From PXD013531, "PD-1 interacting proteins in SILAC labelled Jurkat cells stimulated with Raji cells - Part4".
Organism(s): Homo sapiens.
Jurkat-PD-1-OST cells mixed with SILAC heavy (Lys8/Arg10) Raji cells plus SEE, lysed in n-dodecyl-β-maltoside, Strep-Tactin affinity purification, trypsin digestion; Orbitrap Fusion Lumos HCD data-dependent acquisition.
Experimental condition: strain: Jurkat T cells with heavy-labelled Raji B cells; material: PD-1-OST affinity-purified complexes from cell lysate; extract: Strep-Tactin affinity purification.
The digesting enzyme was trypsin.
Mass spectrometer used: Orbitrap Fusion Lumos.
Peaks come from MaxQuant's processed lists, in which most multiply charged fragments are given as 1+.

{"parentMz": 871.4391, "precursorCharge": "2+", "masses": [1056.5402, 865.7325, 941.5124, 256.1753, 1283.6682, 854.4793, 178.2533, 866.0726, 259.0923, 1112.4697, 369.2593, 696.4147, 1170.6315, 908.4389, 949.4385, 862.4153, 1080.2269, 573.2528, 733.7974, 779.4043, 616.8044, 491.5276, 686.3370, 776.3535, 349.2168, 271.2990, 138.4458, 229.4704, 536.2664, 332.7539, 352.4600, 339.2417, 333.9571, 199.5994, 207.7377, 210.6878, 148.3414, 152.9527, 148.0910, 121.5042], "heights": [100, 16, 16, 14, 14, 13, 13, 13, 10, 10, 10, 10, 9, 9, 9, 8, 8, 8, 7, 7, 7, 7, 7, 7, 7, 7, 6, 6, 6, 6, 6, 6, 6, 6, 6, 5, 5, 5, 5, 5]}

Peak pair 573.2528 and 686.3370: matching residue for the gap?
That is a gap of 113.0842, so it matches leucine or isoleucine (L/I) (residue mass 113.0841).

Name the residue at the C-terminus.
The residue is lysine (K).

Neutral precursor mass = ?
Mass (neutral) 1740.864 Da, computed as (m/z − 1.00728) × 2.

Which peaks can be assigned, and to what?
256.1753 (y2), 369.2593 (y3), 696.4147 (y7), 854.4793 (y9), 941.5124 (y10), 1056.5402 (y11), 1283.6682 (y13), 573.2528 (b5), 686.3370 (b6), 259.0923 (int EE)

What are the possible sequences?
LSEENIDSSAGNGVLTK[Label:13C(6)15N(2)]
Estimated probability: 0.99
Alternative assignments: none found